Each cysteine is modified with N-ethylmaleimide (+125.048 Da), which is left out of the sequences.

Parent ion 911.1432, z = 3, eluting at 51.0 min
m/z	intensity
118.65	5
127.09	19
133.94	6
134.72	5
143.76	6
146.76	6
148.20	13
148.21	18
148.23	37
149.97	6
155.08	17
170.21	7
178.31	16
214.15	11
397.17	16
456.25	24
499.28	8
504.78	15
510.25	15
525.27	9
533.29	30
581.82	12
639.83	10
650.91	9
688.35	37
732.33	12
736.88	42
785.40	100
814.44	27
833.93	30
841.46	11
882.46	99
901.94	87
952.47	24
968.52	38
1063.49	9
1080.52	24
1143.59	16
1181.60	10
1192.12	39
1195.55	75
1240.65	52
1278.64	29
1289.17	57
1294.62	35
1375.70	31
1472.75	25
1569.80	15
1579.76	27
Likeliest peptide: GPPPPPPSAGLPPPPPPPGADSPAPGERK, 0.90
PTMs: none
Molecular formula: C125H191N33O36
Calculated monoisotopic mass: 2730.4129 Da
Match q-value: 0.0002
Neutral mass: 2730.408 Da
Labelled peaks: 785.40 -> y16 2+, 882.46 -> y18 2+, 1289.17 -> y27 2+, 1240.65 -> y26 2+, 736.88 -> y15 2+, 1192.12 -> y25 2+, 968.52 -> b11, 688.35 -> y14 2+, 1375.70 -> y14, 833.93 -> y17 2+, 1278.64 -> y13, 1472.75 -> y15, 127.09 -> a2, 155.08 -> b2, 1143.59 -> y24 2+, 1569.80 -> y16, 841.46 -> y8, 639.83 -> y13 2+, 1181.60 -> y12, 525.27 -> b6-H2O

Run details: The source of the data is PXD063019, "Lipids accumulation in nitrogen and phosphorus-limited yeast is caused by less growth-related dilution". The study's record names Yarrowia lipolytica and Rhodotorula toruloides. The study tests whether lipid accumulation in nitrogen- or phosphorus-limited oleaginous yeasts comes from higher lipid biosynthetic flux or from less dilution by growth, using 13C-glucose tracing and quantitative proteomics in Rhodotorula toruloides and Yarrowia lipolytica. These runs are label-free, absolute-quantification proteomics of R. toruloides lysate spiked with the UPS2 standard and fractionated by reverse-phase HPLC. Recorded for this sample: strain: IFO0880; material: cells; method: label-free data-dependent acquisition, Orbitrap Fusion Lumos. The enzyme used for digestion was trypsin. The method of fragmentation was HCD.